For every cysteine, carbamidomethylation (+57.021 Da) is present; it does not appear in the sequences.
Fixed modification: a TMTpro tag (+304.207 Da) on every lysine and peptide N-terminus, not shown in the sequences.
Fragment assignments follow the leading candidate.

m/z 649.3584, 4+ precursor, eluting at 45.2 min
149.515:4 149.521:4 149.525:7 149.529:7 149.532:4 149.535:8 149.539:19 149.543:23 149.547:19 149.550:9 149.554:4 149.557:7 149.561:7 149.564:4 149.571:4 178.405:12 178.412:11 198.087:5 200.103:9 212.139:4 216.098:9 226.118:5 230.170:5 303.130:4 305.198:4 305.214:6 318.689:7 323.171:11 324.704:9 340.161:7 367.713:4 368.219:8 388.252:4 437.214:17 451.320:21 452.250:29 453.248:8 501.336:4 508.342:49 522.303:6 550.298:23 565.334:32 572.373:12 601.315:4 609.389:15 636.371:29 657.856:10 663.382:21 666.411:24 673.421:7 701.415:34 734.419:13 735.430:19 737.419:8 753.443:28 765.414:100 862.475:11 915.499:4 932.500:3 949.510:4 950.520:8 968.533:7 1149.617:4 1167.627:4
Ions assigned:
y(1): 451.320
y(2): 508.342
y(3): 609.389
y(3) 2+: 305.198
y(4): 666.411
y(5): 753.443
y(7): 968.533
y(9): 1167.627
y(15) 2+: 915.499
b(1): 452.250
b(2): 565.334
b(3): 636.371
b(4): 765.414
y(4)-H2O 2+: 324.704
y(5)-H2O: 735.430
y(5)-H2O 2+: 368.219
y(7)-H2O: 950.520
y(9)-H2O: 1149.617
b(2)-CH4SO: 501.336
b(3)-CH4SO: 572.373
b(4)-CH4SO: 701.415
a(4): 737.419
QS-H2O internal: 198.087
AQ internal: 200.103
QS internal: 216.098
PQ internal: 226.118
SQS internal: 303.130
PPQ internal: 323.171
PQN internal: 340.161
PPQN internal: 437.214
PQNL internal: 453.248
PPQNL internal: 550.298
PPQNLI internal: 663.382
whole tag: 305.214
Likeliest peptide: M[Oxidation]LAEPPQNLIAQSQSGTGK, secure
Modified residues: oxidation on M1
Theoretical neutral mass: 2593.4031 Da
Error: +0.5 ppm
Matched intensity: 71%
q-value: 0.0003
Observed mass: 2593.404 Da
Cleavage: one end was not made by the enzyme
Order not shown by the fragments: P5-I10, A11-Q12, S13-Q14

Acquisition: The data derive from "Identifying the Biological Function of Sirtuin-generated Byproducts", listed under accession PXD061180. The biological material was derived from Homo sapiens. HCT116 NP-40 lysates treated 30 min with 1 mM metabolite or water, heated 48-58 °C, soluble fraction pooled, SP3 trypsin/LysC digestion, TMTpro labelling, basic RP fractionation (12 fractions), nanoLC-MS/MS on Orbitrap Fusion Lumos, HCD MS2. Sample conditions: strain: HCT116; material: cell lysate; extract: soluble fraction after 48-58 °C heat gradient; multiplexed treatments: water control, O-acetyl-ADP-ribose, ADP-ribose, nicotinamide, NAD, AMP (1 mM each). Cleavage enzyme: trypsin. Acquired on Orbitrap Fusion Lumos with HCD.